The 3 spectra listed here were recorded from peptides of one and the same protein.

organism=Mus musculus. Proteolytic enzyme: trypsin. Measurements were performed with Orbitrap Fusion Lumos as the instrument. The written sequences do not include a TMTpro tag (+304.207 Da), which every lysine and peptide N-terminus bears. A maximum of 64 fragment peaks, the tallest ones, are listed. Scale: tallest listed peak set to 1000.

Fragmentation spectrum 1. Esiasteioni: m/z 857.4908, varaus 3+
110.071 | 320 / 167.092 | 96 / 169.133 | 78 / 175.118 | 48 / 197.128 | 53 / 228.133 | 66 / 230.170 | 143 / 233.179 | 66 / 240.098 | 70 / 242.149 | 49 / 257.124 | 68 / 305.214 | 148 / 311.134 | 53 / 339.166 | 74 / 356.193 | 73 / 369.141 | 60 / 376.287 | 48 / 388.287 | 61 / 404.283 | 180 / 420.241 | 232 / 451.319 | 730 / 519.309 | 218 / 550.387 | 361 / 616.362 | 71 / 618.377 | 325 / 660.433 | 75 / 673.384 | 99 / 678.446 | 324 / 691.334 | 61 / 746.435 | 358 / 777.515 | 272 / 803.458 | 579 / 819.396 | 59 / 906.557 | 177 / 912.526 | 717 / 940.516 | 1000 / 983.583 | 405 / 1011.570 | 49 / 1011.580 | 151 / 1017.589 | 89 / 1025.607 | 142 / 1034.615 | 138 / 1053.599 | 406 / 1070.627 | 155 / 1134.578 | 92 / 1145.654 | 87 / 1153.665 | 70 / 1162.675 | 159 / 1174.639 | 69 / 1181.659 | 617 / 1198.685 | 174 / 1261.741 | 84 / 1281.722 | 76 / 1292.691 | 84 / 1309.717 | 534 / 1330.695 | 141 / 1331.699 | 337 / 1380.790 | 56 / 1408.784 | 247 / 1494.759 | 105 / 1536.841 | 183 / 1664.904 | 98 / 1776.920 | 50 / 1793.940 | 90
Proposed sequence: DVVQGHLQQVQQEVQVK
Confidence: 99%
Other candidates: n/a
Interpreted peaks:
451.319	y1
550.387	y2
678.446	y3
777.515	y4
906.557	y5
1034.615	y6
1162.675	y7
1261.741	y8
420.241	b1
519.309	b2
618.377	b3
746.435	b4
803.458	b5
940.516	b6
1053.599	b7
1181.659	b8
1309.717	b9
1408.784	b10
1536.841	b11
1664.904	b12
1793.940	b13
660.433	y3-H2O
1017.589	y6-NH3
1145.654	y7-NH3
1292.691	b9-NH3
1776.920	b13-NH3
912.526	a6
1025.607	a7
1153.665	a8
1281.722	a9
1380.790	a10
228.133	int. VQ
242.149	int. LQ
257.124	int. QQ
356.193	int. QQV
110.071	immonium H
305.214	whole tag

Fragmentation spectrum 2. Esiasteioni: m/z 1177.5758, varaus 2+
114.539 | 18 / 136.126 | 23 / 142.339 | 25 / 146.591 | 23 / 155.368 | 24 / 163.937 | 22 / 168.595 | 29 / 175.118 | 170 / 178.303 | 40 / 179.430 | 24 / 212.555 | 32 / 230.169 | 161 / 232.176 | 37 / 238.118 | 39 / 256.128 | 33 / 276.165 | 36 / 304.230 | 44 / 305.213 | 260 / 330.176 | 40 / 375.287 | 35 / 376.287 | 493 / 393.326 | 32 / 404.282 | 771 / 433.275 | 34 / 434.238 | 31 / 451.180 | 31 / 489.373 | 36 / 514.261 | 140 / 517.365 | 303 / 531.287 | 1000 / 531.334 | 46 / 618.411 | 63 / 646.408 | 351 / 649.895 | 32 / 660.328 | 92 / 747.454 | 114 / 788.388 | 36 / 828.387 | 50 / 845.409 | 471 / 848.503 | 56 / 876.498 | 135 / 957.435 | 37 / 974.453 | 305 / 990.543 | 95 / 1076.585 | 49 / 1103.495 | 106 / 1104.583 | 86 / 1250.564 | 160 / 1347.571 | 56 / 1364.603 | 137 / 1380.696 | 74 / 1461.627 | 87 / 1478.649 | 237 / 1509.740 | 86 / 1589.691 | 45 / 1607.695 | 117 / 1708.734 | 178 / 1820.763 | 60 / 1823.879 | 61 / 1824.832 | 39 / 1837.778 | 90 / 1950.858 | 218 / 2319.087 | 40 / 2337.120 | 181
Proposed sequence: VLETENNFEEGQEPSATR
Confidence: 99%
Other candidates: n/a
Interpreted peaks:
175.118	y1
276.165	y2
434.238	y4
531.287	y5
660.328	y6
788.388	y7
845.409	y8
974.453	y9
1103.495	y10
1250.564	y11
1364.603	y12
1478.649	y13
1607.695	y14
1708.734	y15
1837.778	y16
1950.858	y17
404.282	b1
517.365	b2
646.408	b3
747.454	b4
876.498	b5
990.543	b6
1104.583	b7
1380.696	b9
1509.740	b10
330.176	y3-NH3
514.261	y5-NH3
828.387	y8-NH3
957.435	y9-NH3
1347.571	y12-NH3
1461.627	y13-NH3
1589.691	y14-H2O
1820.763	y16-NH3
376.287	a1
489.373	a2
618.411	a3
848.503	a5
1076.585	a7
238.118	int. PSA-H2O
256.128	int. PSA
305.213	whole tag

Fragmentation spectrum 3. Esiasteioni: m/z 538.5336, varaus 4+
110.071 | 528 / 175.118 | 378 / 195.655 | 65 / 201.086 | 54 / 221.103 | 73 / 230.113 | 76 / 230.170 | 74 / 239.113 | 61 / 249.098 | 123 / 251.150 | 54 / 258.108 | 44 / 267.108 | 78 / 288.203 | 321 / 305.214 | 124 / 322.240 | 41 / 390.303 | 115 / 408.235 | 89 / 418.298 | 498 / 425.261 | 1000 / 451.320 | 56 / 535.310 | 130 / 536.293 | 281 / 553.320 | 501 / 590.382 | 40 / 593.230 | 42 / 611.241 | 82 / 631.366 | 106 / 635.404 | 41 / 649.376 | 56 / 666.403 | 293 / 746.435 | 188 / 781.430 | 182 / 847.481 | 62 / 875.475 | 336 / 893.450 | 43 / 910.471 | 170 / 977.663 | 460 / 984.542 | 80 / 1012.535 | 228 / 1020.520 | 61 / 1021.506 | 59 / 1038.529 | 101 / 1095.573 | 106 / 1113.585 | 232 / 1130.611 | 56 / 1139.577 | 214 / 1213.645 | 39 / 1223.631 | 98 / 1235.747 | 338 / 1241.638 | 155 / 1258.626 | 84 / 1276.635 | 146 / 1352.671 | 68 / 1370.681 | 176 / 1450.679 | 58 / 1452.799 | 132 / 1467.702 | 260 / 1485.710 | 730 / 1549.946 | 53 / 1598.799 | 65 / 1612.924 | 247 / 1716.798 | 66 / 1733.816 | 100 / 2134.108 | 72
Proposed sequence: IAEQEHTQEDLQHLR
Confidence: 99%
Other candidates: n/a
Interpreted peaks:
175.118	y1
288.203	y2
425.261	y3
553.320	y4
666.403	y5
781.430	y6
910.471	y7
1038.529	y8
1139.577	y9
1276.635	y10
1733.816	y14
418.298	b1
746.435	b4
875.475	b5
1012.535	b6
1113.585	b7
1241.638	b8
1370.681	b9
1485.710	b10
1598.799	b11
408.235	y3-NH3
535.310	y4-H2O
536.293	y4-NH3
649.376	y5-NH3
893.450	y7-NH3
1020.520	y8-H2O
1021.506	y8-NH3
1258.626	y10-H2O
1716.798	y14-NH3
1095.573	b7-H2O
1223.631	b8-H2O
1352.671	b9-H2O
1467.702	b10-H2O
390.303	a1
590.382	a3
847.481	a5
984.542	a6
1213.645	a8
201.086	int. AE
221.103	int. HT-H2O
230.113	int. TQ
239.113	int. HT
249.098	int. EH-H2O
251.150	int. HL
258.108	int. EQ
267.108	int. EH
110.071	immonium H
305.214	whole tag

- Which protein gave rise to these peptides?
  Microtubule-actin cross-linking factor 1, isoforms 1/2/3/4 (Macf1, Q9QXZ0).